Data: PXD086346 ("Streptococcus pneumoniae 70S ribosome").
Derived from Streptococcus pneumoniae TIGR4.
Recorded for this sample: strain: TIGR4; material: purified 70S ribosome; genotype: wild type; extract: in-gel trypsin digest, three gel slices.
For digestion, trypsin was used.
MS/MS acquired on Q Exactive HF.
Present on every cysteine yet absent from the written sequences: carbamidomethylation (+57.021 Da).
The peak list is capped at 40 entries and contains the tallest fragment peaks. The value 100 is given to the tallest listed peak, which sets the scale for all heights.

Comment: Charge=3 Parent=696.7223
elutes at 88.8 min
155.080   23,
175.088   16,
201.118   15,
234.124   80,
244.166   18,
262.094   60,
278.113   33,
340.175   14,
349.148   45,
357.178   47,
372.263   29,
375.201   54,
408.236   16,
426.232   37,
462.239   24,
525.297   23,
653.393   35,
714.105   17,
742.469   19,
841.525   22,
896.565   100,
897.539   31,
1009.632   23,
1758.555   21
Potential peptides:
- NFIYNAIQDIPGLSAVKPK: 90%
Modifications: none | Molecular formula: C97H154N24O27 | Calculated mass: 2087.1415 Da | Precursor mass error: +1.7 ppm | From protein: alanine transaminase (SP_1994, A0A0H2URS4) | Position in protein: 311-329 | Organism: Streptococcus pneumoniae | Residues whose order the peaks leave open: N1-I3, Y4-D9, P11-G12, L13-V16, P18-K19
Fragment matches: int(PG) at 155.080, a2 at 234.124, y2 at 244.166, int(YN) at 278.113, int(YNA) at 349.148, int(IQD) at 357.178, y3 at 372.263, b3 at 375.201, int(PGLSA) at 426.232, y7 at 742.469, y9 at 896.565, y10 at 1009.632